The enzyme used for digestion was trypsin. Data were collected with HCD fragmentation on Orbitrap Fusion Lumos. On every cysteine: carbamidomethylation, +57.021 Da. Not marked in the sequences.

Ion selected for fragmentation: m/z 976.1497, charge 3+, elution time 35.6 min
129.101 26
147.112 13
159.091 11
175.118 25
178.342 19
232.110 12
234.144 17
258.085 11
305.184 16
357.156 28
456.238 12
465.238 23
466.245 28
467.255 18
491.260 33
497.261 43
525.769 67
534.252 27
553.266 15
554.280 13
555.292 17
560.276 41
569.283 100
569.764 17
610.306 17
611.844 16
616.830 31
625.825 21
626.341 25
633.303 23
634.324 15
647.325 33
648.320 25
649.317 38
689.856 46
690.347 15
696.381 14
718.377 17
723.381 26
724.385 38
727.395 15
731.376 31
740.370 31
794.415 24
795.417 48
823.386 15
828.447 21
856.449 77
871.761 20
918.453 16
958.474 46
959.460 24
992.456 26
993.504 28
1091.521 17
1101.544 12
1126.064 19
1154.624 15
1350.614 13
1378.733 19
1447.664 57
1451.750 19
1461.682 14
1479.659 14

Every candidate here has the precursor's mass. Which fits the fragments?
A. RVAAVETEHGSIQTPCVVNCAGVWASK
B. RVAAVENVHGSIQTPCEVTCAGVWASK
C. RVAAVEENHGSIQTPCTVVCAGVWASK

Which one? A, RVAAVETEHGSIQTPCVVNCAGVWASK.

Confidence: 99%
Peak labels:
ion	m/z
y1	147.112
y2	234.144
y3	305.184
y4	491.260
y7	718.377
y9	992.456
y10	1091.521
y12	1350.614
y13	1447.664
b7	727.395
b8	856.449
b9	993.504
b9 2+	497.261
b10 2+	525.769
b11 2+	569.283
b12 2+	625.825
b13 2+	689.856
b14 2+	740.370
b17 2+	918.453
y1-H2O	129.101
y18-H2O 2+	958.474
b11-H2O 2+	560.276
b12-H2O 2+	616.830
b14-H2O 2+	731.376
b18-NH3 2+	959.460
internal PCV	357.156
imm. W	159.091